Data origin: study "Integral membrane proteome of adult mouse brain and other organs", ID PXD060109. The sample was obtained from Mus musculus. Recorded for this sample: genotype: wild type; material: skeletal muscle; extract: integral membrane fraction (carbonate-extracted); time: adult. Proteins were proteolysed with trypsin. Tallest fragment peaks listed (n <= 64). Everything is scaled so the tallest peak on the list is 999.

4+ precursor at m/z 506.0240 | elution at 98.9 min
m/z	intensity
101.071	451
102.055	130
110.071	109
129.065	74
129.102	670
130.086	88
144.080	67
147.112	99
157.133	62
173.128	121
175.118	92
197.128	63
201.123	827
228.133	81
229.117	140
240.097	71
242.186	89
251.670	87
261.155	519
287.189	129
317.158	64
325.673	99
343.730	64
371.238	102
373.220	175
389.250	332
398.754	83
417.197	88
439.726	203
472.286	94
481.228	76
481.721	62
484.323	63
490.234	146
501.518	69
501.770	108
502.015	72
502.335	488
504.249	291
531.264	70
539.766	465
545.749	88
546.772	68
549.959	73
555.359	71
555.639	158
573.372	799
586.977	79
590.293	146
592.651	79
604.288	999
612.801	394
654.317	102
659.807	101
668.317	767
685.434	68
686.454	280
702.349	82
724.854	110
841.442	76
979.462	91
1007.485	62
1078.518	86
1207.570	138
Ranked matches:
1. DLQHRLDEAEQLALKGGK (50%)
2. DLQHRLDEAEQIALKGGK (50%)
The sequence fits with Ile and with Leu.
Precursor neutral mass: 2020.067 Da
Matched peaks, assuming the first:
147.112 → y1
261.155 → y3
389.250 → y4
502.335 → y5
251.670 → y5²⁺
573.372 → y6
287.189 → y6²⁺
686.454 → y7
343.730 → y7²⁺
472.286 → y9²⁺
555.639 → y15³⁺
229.117 → b2
325.673 → b5²⁺
439.726 → b7²⁺
1007.485 → b8
504.249 → b8²⁺
1078.518 → b9
539.766 → b9²⁺
1207.570 → b10
604.288 → b10²⁺
668.317 → b11²⁺
724.854 → b12²⁺
129.102 → y1-H2O
130.086 → y1-NH3
371.238 → y4-H2O
317.158 → b5-NH3²⁺
659.807 → b11-NH3²⁺
201.123 → a2
501.518 → precursor-H2O⁴⁺
501.770 → precursor-NH3⁴⁺
242.186 → int. LK
101.071 → imm. Q
102.055 → imm. E
110.071 → imm. H